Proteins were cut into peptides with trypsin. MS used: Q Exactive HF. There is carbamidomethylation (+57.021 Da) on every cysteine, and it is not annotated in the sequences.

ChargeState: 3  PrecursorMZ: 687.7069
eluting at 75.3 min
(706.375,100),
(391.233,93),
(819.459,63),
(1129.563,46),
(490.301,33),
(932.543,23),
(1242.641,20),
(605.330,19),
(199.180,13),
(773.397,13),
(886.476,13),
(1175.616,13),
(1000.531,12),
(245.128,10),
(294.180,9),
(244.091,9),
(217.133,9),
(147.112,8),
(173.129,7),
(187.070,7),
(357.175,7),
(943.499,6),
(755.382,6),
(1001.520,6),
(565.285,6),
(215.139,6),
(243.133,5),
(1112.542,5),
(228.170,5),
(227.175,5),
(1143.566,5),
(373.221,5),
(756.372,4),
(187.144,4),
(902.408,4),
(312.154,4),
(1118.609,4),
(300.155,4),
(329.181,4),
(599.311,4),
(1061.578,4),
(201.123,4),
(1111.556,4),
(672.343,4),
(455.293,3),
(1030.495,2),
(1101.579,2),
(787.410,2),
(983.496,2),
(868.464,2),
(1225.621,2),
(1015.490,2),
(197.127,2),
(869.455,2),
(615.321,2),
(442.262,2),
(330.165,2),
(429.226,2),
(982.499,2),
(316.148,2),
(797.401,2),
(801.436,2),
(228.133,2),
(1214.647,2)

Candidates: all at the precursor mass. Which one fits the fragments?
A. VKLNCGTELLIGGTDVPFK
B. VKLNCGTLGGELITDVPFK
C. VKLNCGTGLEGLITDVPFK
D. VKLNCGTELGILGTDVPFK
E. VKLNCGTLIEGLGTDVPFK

Select B (VKLNCGTLGGELITDVPFK). Series b and y, matched ions: 11 for A, 22 for B, 18 for C, 11 for D and 13 for E.

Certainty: firm, 98%
Ion assignments:
147.112	y1
187.070	GE internal
187.144	TL-CO internal
197.127	VP internal
199.180	LI-CO internal
215.139	TL internal
217.133	PF-CO internal
227.175	LI internal
228.133	LN internal
228.170	b2
243.133	EL internal
244.091	GGE internal
245.128	PF internal
294.180	y2
300.155	GEL internal
312.154	DVP internal
316.148	TDV internal
329.181	GTLG internal
330.165	ITD internal
357.175	LGGE internal
373.221	y3-H2O
391.233	y3
455.293	b4
490.301	y4
565.285	b11(2+)
605.330	y5
615.321	b5
672.343	b6
706.375	y6
755.382	b7-H2O
756.372	b7-NH3
773.397	b7
801.436	y7-H2O
819.459	y7
868.464	b8-H2O
869.455	b8-NH3
886.476	b8
932.543	y8
943.499	b9
982.499	b10-H2O
983.496	b10-NH3
1000.531	b10
1061.578	y9
1101.579	y10-NH3
1111.556	b11-H2O
1112.542	b11-NH3
1118.609	y10
1129.563	b11
1175.616	y11
1214.647	a12
1225.621	b12-NH3
1242.641	b12